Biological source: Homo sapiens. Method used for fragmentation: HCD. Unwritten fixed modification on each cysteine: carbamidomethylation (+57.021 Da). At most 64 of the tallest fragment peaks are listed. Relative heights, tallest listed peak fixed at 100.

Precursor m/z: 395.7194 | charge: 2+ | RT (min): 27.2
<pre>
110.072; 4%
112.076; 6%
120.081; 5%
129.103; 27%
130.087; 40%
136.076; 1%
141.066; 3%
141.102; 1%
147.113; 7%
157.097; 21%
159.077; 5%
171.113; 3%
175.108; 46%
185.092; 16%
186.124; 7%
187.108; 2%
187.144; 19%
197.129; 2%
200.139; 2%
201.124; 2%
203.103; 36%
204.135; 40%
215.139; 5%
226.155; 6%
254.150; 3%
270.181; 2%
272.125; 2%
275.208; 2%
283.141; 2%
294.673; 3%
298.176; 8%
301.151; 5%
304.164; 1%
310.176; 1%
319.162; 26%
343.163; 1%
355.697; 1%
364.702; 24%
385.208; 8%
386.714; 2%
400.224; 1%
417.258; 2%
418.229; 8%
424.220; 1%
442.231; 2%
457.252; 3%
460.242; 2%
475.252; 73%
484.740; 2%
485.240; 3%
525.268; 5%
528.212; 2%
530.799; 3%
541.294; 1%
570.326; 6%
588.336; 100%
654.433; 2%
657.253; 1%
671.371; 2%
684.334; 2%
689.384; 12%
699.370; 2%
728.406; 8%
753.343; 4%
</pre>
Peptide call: TTLGVDGK
Confidence in the match: very high
PTMs: none | Molecular formula: C33H59N9O13 | Monoisotopic mass: 789.4232 Da | Share of listed intensity explained: 82% | Cleavages seen: 7 of 7 | Source protein: Apolipoprotein M (APOM, O95445) | Precursor neutral mass: 789.424 Da | Order taken from the database: none
Assignments: y6+ 588.336 | y5+ 475.252 | a2+ 175.108 | y2+ 204.135 | y1-NH3+ 130.087 | b2+ 203.103 | y1-H2O+ 129.103 | y3+ 319.162 | internal-GV 157.097 | internal-TL-CO 187.144 | b2-H2O+ 185.092 | y7+ 689.384 | internal-LGVD 385.208 | b3-H2O+ 298.176 | y4+ 418.229 | y2-H2O+ 186.124 | y1+ 147.113 | y6-H2O+ 570.326 | y3-H2O+ 301.151 | internal-TL 215.139 | y6++ 294.673 | internal-LG 171.113 | internal-LGV 270.181 | internal-TL-H2O 197.129 | p-H2O++ 386.714 | y7-H2O+ 671.371 | internal-GVD 272.125 | y2-NH3+ 187.108 | y4-H2O+ 400.224